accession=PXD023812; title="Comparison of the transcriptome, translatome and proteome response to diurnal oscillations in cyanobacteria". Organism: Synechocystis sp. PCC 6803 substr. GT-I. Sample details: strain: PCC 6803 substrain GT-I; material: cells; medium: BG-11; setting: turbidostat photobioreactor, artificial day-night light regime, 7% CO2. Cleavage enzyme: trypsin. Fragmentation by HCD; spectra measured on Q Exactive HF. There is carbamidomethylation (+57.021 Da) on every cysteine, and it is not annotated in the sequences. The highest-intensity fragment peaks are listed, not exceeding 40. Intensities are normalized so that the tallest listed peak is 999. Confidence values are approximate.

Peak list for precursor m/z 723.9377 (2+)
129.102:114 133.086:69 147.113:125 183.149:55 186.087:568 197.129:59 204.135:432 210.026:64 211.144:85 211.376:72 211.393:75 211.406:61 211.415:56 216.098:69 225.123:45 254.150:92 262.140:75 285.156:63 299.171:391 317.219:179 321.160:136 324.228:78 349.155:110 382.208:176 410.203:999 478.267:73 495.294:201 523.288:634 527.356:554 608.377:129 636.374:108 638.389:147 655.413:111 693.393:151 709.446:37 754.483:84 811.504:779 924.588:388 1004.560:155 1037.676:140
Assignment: (pyro)-QIGQLLGVQPLIGK
Match confidence: 99%
Other candidates: none
Formula: C67H115N17O18
Monoisotopic mass: 1445.8606 Da
Matched intensity: 87%
Backbone bonds with an ion: 10 of 13
Species: Synechocystis sp.
Peak labels: 129.102 is y1-H2O, 147.113 is y1, 183.149 is int. PL-CO, 186.087 is int. GQ, 197.129 is a2, 204.135 is y2, 211.144 is int. PL, 225.123 is b2, 254.150 is a3, 285.156 is int. GVQ, 299.171 is int. IGQ, 317.219 is y3, 324.228 is int. PLI, 382.208 is a4, 410.203 is b4, 495.294 is a5, 523.288 is b5, 527.356 is y5, 608.377 is a6, 636.374 is b6, 638.389 is y6-NH3, 655.413 is y6, 693.393 is b7, 754.483 is y7, 811.504 is y8, 924.588 is y9, 1037.676 is y10